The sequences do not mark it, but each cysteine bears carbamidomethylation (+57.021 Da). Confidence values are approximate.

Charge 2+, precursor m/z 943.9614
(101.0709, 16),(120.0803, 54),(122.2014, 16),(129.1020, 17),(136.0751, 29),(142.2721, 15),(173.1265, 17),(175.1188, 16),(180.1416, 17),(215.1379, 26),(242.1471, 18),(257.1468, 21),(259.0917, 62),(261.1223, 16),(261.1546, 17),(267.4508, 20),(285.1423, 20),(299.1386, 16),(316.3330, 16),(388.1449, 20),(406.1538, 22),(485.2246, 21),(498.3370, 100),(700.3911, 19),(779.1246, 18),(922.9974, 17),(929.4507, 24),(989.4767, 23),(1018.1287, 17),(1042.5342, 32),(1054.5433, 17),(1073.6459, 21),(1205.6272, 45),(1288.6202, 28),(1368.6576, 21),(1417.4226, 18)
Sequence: EEFLYYLNDSDPLLR
ID confidence: 99%
Chemical formula: C87H127N19O28
Monoisotopic mass: 1885.9098 Da
Precursor error: -0.8 ppm
Share of listed intensity explained: 52%
Cleavages seen: 9 of 14
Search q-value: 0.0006
Taxon: Dictyostelium discoideum
Assigned peaks: 175.12 -> y1, 498.34 -> y4, 700.39 -> y6, 929.45 -> y8, 1042.53 -> y9, 1205.63 -> y10, 1368.66 -> y11, 259.09 -> b2, 406.15 -> b3, 388.14 -> b3-H2O, 261.15 -> internal FL, 120.08 -> imm. F, 136.08 -> imm. Y

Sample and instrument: Species listed for the study: Dictyostelium discoideum and Salmonella enterica subsp. enterica serovar Typhimurium str. 14028S. Experimental condition: fraction: gel slice 2. Digestion of the proteins employed trypsin. The instrument was Q Exactive, and the fragmentation method was HCD.